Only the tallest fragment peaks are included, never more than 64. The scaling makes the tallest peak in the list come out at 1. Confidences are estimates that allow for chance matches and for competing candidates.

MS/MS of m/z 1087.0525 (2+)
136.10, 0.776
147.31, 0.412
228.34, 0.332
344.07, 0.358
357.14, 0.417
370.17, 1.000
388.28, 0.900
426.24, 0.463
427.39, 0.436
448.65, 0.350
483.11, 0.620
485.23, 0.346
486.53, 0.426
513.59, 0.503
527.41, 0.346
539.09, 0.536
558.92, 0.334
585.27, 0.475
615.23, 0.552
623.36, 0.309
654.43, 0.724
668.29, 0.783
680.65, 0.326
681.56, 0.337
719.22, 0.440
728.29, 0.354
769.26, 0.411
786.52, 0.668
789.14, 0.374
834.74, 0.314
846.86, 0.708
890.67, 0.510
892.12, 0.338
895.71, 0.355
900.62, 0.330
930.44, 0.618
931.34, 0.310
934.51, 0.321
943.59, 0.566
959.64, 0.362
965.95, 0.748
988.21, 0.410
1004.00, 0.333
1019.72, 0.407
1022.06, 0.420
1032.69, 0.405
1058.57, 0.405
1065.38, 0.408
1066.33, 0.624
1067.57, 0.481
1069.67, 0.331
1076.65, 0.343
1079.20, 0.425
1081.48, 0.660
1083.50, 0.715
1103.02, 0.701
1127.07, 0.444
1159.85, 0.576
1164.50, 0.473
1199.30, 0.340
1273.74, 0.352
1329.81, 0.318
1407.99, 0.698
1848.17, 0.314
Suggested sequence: [Carbamyl]-YYLNGIYFHTLEVEGALK
Chance of being right: 40%
Alternatives: something unlisted, 60%
Ion assignments: 136.10 -> immonium Y, 370.17 -> b2, 388.28 -> y4, 483.11 -> b3, 654.43 -> b5, 789.14 -> y14^2, 930.44 -> b7, 931.34 -> b7 isotope, 959.64 -> y9

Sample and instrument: Material from Methylorubrum extorquens PA1 was analysed. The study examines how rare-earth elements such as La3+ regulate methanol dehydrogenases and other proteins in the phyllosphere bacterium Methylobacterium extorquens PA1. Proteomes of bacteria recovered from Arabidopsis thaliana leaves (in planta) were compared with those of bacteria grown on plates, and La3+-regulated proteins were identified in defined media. The digesting enzyme was trypsin. Acquisition: HCD on Orbitrap Fusion. Fragment tolerance: 0.5 m/z.